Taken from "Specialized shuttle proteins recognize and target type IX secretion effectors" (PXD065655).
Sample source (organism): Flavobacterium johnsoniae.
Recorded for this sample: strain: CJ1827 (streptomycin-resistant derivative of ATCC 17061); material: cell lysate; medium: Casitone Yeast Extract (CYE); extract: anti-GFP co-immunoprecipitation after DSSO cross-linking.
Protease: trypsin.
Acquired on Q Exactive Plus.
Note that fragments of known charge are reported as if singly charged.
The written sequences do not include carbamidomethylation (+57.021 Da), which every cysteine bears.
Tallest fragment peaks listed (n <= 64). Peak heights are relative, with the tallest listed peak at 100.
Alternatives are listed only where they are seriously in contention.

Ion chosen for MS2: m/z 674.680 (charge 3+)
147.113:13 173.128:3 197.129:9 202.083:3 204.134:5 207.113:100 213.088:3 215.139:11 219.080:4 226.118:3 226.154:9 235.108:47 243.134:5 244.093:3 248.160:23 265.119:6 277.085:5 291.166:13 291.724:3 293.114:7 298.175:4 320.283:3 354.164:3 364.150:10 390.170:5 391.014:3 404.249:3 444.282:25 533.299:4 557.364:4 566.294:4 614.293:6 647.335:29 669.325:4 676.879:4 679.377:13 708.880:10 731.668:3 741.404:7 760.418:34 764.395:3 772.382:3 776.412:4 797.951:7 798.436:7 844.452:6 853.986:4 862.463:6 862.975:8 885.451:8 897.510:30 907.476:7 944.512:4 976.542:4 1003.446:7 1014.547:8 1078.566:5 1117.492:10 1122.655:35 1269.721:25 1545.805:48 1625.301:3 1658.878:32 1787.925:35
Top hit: AYEIEM[+15.9949]FPKPNELPVTK
Estimated confidence: near certain
Alternatives: n/a
Modified residues: oxidation on M6
Intensity explained: 70%
Cleavages seen: 11 of 16
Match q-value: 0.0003
From protein: Zoocin A peptidase family M23 (Fjoh_0119, A5FNQ4)
What each peak is: {"y1": 147.113, "int PV": 197.129, "a2": 207.113, "int EI-CO": 215.139, "int PK": 226.154, "b2": 235.108, "int EI": 243.134, "int NE": 244.093, "y2": 248.160, "int YE-CO": 265.119, "int EM[+15.9949]": 277.085, "int YE": 293.114, "int PVT": 298.175, "b3": 364.150, "int IEM[+15.9949]": 390.170, "y4": 444.282, "y5": 557.364, "int PKPNE": 566.294, "y12-CH4SO(2+)": 676.879, "int PKPNEL": 679.377, "y12(2+)": 708.880, "y13-H2O(2+)": 764.395, "y15-H2O(2+)": 885.451, "y8": 897.510, "y10": 1122.655, "y11": 1269.721, "y13": 1545.805, "y14": 1658.878, "y15": 1787.925}